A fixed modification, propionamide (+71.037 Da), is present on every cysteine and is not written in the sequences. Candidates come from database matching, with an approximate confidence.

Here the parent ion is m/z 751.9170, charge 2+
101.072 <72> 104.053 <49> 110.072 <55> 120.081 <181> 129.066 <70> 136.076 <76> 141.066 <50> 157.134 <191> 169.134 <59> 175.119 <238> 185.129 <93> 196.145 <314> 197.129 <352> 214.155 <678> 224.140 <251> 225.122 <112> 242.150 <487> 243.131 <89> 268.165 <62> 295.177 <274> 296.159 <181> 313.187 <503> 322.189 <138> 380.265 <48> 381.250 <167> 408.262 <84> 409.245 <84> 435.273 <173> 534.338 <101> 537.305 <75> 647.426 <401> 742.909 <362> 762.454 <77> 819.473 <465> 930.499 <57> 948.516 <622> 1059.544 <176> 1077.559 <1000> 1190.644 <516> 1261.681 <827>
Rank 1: QLAIEEGDLVLFR, confident, 99%
Modifications: none | Elemental formula: C68H111N17O21 | Calculated mass: 1501.8140 Da | Explained intensity: 86% | Backbone bonds with an ion: 11 of 12 | Precursor neutral mass: 1501.819 Da
Fragment matches:
175.119	y1 +R
322.189	y2 +F
435.273	y3 +L
534.338	y4 +V
647.426	y5 +L
762.454	y6 +D
819.473	y7 +G
948.516	y8 +E
1077.559	y9 +E
1190.644	y10 +I
1261.681	y11 +A
242.150	b2 +QL
313.187	b3 +A
930.499	y8-H2O
1059.544	y9-H2O
224.140	b2-H2O
225.122	b2-NH3
295.177	b3-H2O
296.159	b3-NH3
408.262	b4-H2O
409.245	b4-NH3
537.305	b5-H2O
101.072	a1
214.155	a2
742.909	precursor-H2O²⁺
157.134	internal LA-CO
185.129	internal LA
120.081	F immonium

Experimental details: The protein sample was treated with trypsin for digestion. Spectra from Q Exactive.